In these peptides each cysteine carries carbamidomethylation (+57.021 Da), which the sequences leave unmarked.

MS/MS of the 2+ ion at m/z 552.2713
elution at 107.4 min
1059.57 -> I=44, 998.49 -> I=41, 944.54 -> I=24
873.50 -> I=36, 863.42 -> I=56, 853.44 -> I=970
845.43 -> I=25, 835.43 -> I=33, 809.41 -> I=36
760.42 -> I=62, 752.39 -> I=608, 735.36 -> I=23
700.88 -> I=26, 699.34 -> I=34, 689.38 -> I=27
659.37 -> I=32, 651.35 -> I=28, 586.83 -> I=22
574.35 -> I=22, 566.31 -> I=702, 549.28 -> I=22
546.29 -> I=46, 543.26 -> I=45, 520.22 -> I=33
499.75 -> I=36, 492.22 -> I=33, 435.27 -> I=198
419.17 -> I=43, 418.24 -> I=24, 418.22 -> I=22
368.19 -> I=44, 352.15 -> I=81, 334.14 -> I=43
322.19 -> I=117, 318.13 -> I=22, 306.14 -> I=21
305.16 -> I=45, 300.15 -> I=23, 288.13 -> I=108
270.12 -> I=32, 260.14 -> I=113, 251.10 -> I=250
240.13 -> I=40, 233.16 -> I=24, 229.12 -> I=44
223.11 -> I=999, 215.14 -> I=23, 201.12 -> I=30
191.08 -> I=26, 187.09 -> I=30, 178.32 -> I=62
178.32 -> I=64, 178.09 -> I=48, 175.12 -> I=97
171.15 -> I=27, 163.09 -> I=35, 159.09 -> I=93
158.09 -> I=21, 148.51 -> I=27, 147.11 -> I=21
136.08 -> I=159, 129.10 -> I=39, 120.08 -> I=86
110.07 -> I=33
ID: SYTWMIFR
Certainty: 0.50
Other possibilities: SYTWMLFR (prob. 0.50)
The I/L forms fit the peaks equally well.
Neutral mass: 1102.528 Da
Fragment ions (best match):
y1 175.12
y2 322.19
y3 435.27
y4 566.31
y5 752.39
y6 853.44
b2 251.10
b3 352.15
y1-17 158.09
y2-17 305.16
y3-17 418.24
y4-17 549.28
y5-17 735.36
y5-17(2+) 368.19
y6-18 835.43
y6-18(2+) 418.22
y7-18 998.49
y7-18(2+) 499.75
b3-18 334.14
b4-18 520.22
a2 223.11
parent-18(2+) 543.26
int(TW-28) 260.14
int(TW-18) 270.12
int(TW) 288.13
int(WM) 318.13
int(TWM) 419.17
immonium F 120.08
immonium Y 136.08
immonium W 159.09

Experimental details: Recorded for this sample: organism: Homo sapiens; method: Orbitrap Fusion Lumos, trypsin digest, EThcD. Enzyme: trypsin. The fragmentation method was HCD.